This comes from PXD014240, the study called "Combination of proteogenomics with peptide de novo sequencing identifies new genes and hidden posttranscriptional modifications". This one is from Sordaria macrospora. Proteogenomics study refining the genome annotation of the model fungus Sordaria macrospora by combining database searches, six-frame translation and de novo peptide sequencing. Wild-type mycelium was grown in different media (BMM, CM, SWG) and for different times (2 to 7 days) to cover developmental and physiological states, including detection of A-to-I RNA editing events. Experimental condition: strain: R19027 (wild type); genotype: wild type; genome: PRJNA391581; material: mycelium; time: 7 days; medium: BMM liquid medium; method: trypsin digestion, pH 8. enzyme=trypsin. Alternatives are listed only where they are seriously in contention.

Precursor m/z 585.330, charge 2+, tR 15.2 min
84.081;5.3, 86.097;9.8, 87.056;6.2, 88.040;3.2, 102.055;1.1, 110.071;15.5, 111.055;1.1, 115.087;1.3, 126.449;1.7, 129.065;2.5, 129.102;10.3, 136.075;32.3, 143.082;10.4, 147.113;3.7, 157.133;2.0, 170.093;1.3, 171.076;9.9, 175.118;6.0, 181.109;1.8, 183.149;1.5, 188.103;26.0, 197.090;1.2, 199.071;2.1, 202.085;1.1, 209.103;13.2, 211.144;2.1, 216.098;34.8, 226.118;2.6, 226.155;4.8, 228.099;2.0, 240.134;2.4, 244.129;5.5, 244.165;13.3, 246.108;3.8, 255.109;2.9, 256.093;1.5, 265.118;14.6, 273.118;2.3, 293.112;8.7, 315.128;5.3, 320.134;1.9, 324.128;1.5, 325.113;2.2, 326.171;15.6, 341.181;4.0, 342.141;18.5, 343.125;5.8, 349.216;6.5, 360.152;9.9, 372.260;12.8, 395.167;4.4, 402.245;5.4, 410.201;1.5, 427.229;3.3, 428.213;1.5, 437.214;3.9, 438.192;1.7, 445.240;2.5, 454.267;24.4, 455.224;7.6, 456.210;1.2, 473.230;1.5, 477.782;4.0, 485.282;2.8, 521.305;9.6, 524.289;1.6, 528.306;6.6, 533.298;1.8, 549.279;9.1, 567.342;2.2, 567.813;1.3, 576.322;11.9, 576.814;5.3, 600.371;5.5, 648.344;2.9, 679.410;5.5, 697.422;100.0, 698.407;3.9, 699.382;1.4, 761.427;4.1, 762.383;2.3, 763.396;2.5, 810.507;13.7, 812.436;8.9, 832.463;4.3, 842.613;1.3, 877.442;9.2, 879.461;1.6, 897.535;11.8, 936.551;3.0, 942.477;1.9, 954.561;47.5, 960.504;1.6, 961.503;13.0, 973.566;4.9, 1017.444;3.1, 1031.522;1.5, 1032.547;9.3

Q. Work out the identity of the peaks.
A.
84.08	imm K-NH3
86.10	imm L/I
87.06	a1
88.04	imm D
129.10	y1-H2O
147.11	y1
183.15	internal LP-CO
188.10	a2
199.07	b2-NH3
211.14	internal LP
216.10	b2
226.16	y2-H2O
228.10	internal TGS-H2O
244.13	internal DK
244.17	y2
246.11	internal TGS
255.11	b3-H2O
256.09	b3-NH3
273.12	b3
326.17	internal PLD
341.18	internal DKP
342.14	b4-H2O
343.13	b4-NH3
349.22	y6++
360.15	b4
372.26	y3
445.24	a5
454.27	internal PLDK
455.22	b5-H2O
456.21	b5-NH3
473.23	b5
477.78	y9++
528.31	y10++
576.32	parent-H2O++
576.81	parent-NH3++
600.37	y5
679.41	y6-H2O
697.42	y6
810.51	y7
897.54	y8
936.55	y9-H2O
954.56	y9

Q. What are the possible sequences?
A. NTGSLPLDKPK, confident, 99%

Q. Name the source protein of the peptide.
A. Beta-glucosidase cel3A (SMACR_04515, A0A8S8ZR20), residues 419 to 429.

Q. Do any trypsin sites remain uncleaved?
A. No missed sites.